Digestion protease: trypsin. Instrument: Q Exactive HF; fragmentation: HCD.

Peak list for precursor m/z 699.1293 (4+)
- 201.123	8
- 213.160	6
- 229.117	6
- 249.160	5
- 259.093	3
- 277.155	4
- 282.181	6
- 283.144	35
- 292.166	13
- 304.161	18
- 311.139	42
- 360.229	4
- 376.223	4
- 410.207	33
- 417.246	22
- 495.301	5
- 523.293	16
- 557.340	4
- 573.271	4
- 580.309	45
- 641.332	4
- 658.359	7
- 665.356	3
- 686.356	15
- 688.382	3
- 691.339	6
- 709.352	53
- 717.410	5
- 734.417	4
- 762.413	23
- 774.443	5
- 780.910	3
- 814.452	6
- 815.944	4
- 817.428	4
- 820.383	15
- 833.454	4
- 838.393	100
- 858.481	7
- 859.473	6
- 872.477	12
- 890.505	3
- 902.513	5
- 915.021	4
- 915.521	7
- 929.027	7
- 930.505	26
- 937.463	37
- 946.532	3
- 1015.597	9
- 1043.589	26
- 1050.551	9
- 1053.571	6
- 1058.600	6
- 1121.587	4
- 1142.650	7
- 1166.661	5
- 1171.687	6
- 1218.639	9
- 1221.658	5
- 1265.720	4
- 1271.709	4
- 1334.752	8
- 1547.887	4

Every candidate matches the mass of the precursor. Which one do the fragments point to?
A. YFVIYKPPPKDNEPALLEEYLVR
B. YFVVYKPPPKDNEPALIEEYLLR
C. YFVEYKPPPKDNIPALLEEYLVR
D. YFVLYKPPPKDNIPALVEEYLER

D fits best.

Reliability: almost certain
Interpreted peaks:
m/z 304.161: y2
m/z 417.246: y3
m/z 580.309: y4
m/z 709.352: y5
m/z 838.393: y6
m/z 937.463: y7
m/z 1050.551: y8
m/z 1121.587: y9
m/z 1218.639: y10
m/z 311.139: b2
m/z 410.207: b3
m/z 523.293: b4
m/z 686.356: b5
m/z 814.452: b6
m/z 872.477: b15²⁺
m/z 929.027: b16²⁺
m/z 691.339: y5-H2O
m/z 820.383: y6-H2O
m/z 283.144: a2
m/z 658.359: a5
m/z 201.123: internal VE-CO
m/z 213.160: internal VL
m/z 229.117: internal VE
m/z 249.160: internal LY-CO
m/z 259.093: internal EE
m/z 277.155: internal LY
m/z 282.181: internal IPA
m/z 292.166: internal YK
m/z 360.229: internal FVL
m/z 376.223: internal VLY